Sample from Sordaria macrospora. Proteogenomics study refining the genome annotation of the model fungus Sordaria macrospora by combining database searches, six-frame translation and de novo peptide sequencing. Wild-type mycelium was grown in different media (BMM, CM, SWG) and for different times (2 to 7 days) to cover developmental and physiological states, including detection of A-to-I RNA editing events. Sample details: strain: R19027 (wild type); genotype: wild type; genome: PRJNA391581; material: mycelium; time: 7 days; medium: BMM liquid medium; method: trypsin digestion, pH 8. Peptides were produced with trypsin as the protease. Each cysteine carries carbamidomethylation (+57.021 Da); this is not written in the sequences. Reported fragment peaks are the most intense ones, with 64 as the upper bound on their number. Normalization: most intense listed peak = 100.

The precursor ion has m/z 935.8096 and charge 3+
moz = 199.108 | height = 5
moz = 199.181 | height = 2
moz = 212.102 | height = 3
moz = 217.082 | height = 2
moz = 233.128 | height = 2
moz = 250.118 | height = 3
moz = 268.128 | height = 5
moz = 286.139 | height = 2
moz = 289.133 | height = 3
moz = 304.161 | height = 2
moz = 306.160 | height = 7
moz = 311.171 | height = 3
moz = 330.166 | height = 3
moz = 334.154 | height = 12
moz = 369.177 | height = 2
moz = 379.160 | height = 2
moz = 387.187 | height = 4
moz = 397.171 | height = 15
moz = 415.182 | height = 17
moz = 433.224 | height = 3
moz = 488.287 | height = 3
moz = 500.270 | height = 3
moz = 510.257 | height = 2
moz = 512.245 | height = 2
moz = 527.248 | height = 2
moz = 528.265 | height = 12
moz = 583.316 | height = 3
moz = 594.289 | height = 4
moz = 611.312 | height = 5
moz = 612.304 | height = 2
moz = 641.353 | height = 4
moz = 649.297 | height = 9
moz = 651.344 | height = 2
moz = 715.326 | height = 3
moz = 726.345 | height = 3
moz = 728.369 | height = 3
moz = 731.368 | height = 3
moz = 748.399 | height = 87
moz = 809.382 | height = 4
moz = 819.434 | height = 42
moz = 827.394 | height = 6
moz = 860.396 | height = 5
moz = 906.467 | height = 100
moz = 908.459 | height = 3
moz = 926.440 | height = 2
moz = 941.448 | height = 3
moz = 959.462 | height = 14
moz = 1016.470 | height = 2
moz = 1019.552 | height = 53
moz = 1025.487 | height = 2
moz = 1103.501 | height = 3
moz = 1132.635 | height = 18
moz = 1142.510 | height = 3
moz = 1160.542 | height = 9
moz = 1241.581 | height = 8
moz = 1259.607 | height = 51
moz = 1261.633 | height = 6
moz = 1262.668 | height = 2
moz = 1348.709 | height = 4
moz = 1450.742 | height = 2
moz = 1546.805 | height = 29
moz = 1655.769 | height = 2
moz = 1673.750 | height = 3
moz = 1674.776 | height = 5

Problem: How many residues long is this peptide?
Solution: The peptide has 26 residues.

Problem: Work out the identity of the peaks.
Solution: 199.108 -> int. PT, 212.102 -> int. PN, 217.082 -> int. TD, 268.128 -> int. PTS-H2O, 286.139 -> int. PTS, 304.161 -> y(2), 306.160 -> a(2), 311.171 -> int. PNV, 330.166 -> int. SEL, 334.154 -> b(2), 415.182 -> int. PTSE, 433.224 -> b(3), 488.287 -> y(4), 512.245 -> int. PNVGSG, 528.265 -> int. PTSEL, 641.353 -> int. PTSELI, 649.297 -> b(5), 651.344 -> y(5), 731.368 -> y(6)-NH3, 748.399 -> y(6), 819.434 -> y(7), 860.396 -> b(7), 906.467 -> y(8), 941.448 -> b(8)-H2O, 959.462 -> b(8), 1016.470 -> b(9), 1019.552 -> y(9), 1103.501 -> b(10), 1132.635 -> y(10), 1160.542 -> b(11), 1241.581 -> b(12)-H2O, 1259.607 -> b(12), 1348.709 -> y(12), 1546.805 -> y(14), 1655.769 -> b(16)-H2O

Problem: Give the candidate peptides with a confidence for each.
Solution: WFVTDPNVGSGVPTSELISAPYLAER
Confidence in the match: 0.99

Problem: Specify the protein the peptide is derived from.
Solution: Lincomycin-condensing protein lmbA (SMACR_04456, A0A8S8ZUP2), residues 351 to 376.

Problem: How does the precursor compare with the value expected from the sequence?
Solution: The computed m/z is 935.8080; the error is therefore +1.7 ppm.

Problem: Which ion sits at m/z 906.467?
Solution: Ion: y(8). m/z: 906.467. Corresponds to the last 8 residues (SAPYLAER), charge 1+.

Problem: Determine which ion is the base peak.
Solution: The ion y(8) gives the peak at m/z 906.467; it corresponds to the last 8 residues (SAPYLAER), charge 1+.